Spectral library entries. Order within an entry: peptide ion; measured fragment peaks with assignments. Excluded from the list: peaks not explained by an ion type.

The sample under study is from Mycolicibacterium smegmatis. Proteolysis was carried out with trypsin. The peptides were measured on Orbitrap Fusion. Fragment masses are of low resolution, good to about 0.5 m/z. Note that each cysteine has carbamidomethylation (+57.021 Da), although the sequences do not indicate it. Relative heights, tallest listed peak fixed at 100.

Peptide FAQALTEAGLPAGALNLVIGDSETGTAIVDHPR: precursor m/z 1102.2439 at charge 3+
175.13 24 y1
191.14 17 a2
219.19 22 b2
272.24 48 y2
347.18 52 b3
409.20 100 y3
418.21 45 b4
503.30 18 a5
507.24 25 y4-NH3
524.27 50 y4
525.25 22 y4 iso1
531.36 24 b5
615.25 22 b6-NH3
623.42 25 y5
736.42 31 y6
784.64 14 y15++
832.49 16 b8
871.40 17 b9-H2O
889.35 19 b9
965.55 21 y9
1066.52 31 y10
1067.62 17 y10 iso1
1152.46 81 y23++
1237.60 28 y25++
1282.71 20 y12
1283.68 18 y12 iso1
1454.64 15 y14
Certainty: very high

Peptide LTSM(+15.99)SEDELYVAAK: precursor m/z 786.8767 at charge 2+
129.10 42 y1-H2O
136.12 59 Y immonium
147.08 35 y1
187.19 100 a2
197.16 43 b2-H2O
200.11 28 y2-H2O
215.21 55 b2
218.03 35 y2
284.10 27 b3-H2O
289.15 92 y3
388.03 67 y4
551.28 27 y5
664.41 18 y6
793.32 38 y7
908.43 56 y8
909.56 23 y8 iso1
1004.32 19 b9-H2O
1037.54 35 y9
1106.54 18 y10-H2O
1124.61 45 y10
Certainty: very high

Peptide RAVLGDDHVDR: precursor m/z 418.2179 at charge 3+
129.11 8 a1
158.07 15 y1-NH3
175.11 86 y1
195.15 10 y3++
228.15 12 b2
253.10 23 y6+++
263.70 74 y4++
290.21 45 y2
299.22 21 a3
321.23 18 y5++
327.16 46 b3
389.24 100 y3
390.23 12 y3 iso1
440.30 11 b4
480.27 7 b5-NH3
497.28 21 b5
526.34 30 y4
612.41 41 b6
613.38 16 b6 iso1
641.22 8 y5
710.37 13 b7-NH3
711.26 6 b7-NH3 iso1
727.38 58 b7
728.38 20 b7 iso1
813.37 5 y7
Certainty: very high